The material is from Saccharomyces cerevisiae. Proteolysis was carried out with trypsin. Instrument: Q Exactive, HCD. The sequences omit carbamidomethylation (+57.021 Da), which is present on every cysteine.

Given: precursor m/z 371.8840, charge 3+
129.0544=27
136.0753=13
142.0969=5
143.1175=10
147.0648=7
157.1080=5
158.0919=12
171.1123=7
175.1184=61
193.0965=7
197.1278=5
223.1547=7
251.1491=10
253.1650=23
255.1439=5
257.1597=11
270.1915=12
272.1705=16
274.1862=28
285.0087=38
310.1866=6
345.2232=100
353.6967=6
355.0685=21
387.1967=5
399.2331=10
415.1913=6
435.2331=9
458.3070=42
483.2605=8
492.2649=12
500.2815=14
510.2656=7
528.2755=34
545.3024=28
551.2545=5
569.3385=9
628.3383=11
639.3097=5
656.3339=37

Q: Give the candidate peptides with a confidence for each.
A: {"IREEQLAVR": 0.99}

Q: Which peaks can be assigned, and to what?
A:
- int AV-CO, 143.12
- y(1)-H2O, 157.11
- y(1)-NH3, 158.09
- int AV, 171.11
- y(1), 175.12
- b(2)-NH3, 253.17
- y(2)-NH3, 257.16
- b(2), 270.19
- y(2), 274.19
- y(3), 345.22
- b(3), 399.23
- int REE, 415.19
- y(4), 458.31
- y(8)-NH3²⁺, 492.26
- a(4), 500.28
- b(4)-H2O, 510.27
- b(4), 528.28
- y(5)-NH3, 569.34
- a(5), 628.34
- b(5)-NH3, 639.31
- b(5), 656.33

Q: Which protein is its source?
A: C-22 sterol desaturase ERG5 (ERG5, P54781), residues 362 to 370.

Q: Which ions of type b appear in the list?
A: b2, b3, b4 and b5.